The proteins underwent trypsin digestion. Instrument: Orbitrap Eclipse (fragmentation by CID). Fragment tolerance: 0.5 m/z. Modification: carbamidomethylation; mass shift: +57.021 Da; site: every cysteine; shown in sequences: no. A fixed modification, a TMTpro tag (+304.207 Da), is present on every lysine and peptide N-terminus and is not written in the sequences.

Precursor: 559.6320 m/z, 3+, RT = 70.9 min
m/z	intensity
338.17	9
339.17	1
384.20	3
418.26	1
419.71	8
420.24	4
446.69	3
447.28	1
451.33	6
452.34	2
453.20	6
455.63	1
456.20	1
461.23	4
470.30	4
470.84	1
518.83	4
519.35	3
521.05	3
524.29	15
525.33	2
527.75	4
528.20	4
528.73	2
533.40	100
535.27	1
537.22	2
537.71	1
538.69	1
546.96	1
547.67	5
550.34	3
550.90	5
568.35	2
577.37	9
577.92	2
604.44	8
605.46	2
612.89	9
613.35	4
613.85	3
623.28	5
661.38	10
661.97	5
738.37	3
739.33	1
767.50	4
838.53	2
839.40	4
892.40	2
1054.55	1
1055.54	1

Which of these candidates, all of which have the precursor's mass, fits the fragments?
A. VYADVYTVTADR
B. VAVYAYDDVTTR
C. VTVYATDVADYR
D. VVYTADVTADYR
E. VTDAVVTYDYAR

Choice C (VTVYATDVADYR). Series b and y, matched ions: 1 for A, 1 for B, 13 for C, 8 for D and 1 for E.

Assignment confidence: 0.99
Identified fragments: 338.17 y2, 420.24 y7^2, 453.20 y3, 470.30 b6^2, 518.83 b7-18^2, 524.29 y4, 525.33 y4 isotope, 537.22 y9^2, 568.35 b8-18^2, 577.37 b8^2, 604.44 b3, 605.46 b3 isotope, 612.89 b9^2, 623.28 y5, 661.38 b10-18^2, 738.37 y6, 739.33 y6 isotope, 767.50 b4, 838.53 b5, 839.40 y7, 1054.55 b7